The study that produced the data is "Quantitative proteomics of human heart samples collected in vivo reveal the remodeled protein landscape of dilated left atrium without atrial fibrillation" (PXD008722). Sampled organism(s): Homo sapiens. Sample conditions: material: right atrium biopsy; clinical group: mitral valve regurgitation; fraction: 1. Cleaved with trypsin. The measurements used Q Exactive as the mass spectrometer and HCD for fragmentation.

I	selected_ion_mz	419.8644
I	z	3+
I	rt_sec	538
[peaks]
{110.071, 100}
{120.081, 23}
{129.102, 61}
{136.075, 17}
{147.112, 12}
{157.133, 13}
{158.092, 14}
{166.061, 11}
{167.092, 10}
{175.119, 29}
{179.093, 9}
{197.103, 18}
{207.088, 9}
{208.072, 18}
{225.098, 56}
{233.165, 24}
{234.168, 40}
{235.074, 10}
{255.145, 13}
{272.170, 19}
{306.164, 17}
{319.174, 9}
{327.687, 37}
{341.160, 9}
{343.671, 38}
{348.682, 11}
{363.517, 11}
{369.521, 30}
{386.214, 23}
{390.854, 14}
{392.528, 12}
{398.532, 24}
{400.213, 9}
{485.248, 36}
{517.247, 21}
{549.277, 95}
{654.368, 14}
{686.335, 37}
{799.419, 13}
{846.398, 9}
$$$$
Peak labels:
175.119	y1 +R
272.170	y2 +P
386.214	y3 +N
549.277	y4 +Y
686.335	y5 +H
343.671	y5++
799.419	y6 +I
400.213	y6++
517.247	y8++ +SM[+15.9949]
390.854	y9+++ +H
225.098	b2 +SH
158.092	y1-NH3
255.145	y2-NH3
485.248	y8-CH4SO++
207.088	b2-H2O
197.103	a2
398.532	precursor-CH4SO+++
235.074	internal SM[+15.9949]
110.071	imm(H)
136.075	imm(Y)
Sequences that fit:
1. SHSM[+15.9949]IHYNPR	very high, 99%
Mods: oxidation on M4; Calculated mass: 1256.5720 Da; Precursor error: -0.5 ppm; Backbone bonds with an ion: 8 of 9; From protein: Olfactomedin-like protein 1 (OLFML1, Q6UWY5); Protein's organism: Homo sapiens; Precursor neutral mass: 1256.571 Da; Order not shown by the fragments: S3-M4